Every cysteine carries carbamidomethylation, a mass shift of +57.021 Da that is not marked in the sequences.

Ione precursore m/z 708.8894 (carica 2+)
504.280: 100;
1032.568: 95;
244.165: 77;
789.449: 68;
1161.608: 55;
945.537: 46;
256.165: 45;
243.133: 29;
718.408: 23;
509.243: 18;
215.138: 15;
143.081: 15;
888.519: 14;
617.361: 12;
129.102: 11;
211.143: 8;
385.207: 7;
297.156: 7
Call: AAIESGVATLPYPK
Confidence: 99%
Modifications: none
Formula: C65H105N15O20
Backbone bonds with an ion: 10 of 13
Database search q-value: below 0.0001
Assigned peaks:
- y4, 504.280
- y10, 1032.568
- y2, 244.165
- y7, 789.449
- y11, 1161.608
- y9, 945.537
- b3, 256.165
- internal-IE, 243.133
- y6, 718.408
- internal-TL, 215.138
- b2, 143.081
- y8, 888.519
- y5, 617.361
- y1-H2O, 129.102
- internal-LP, 211.143
- b4, 385.207

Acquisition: The sample was prepared from Pseudomonas putida KT2440. The sample: strain: PaW85 (KT2440 isogenic); material: whole cells; genotype: truA deletion; medium: M9 glucose + casamino acids; time: mid-log phase. Protease for the digest: trypsin. The mass spectrometer was LTQ Orbitrap XL.